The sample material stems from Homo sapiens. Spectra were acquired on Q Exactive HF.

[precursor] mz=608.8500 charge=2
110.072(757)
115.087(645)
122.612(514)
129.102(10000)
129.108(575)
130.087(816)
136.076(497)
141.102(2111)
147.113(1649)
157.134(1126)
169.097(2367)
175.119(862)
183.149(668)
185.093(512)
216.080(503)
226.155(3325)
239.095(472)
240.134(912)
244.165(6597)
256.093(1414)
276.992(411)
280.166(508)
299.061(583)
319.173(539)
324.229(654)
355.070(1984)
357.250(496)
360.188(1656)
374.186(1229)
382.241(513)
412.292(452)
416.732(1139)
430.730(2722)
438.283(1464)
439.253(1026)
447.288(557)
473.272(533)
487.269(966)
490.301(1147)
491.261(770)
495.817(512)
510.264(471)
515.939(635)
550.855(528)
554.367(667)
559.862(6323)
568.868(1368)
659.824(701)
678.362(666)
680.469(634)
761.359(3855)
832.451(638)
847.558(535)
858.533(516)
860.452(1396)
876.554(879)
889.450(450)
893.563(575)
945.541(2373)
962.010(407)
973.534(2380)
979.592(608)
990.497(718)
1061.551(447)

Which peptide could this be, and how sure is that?
GRRS[Phospho]PILLPK (prob. 99%)

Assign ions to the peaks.
147.113 y1, 244.165 y2, 357.250 y3, 680.469 y6, 374.186 b6(2+), 860.452 b7, 430.730 b7(2+), 973.534 b8, 487.269 b8(2+), 129.102 y1-H2O, 130.087 y1-NH3, 226.155 y2-H2O, 439.253 b4-H3PO4, 438.283 b8-H3PO4(2+), 832.451 a7, 945.541 a8, 559.862 p-H3PO4(2+), 324.229 internal-PIL

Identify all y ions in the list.
y1, y2, y3 and y6.

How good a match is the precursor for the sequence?
The error is +0.1 ppm, given a calculated m/z of 608.8499.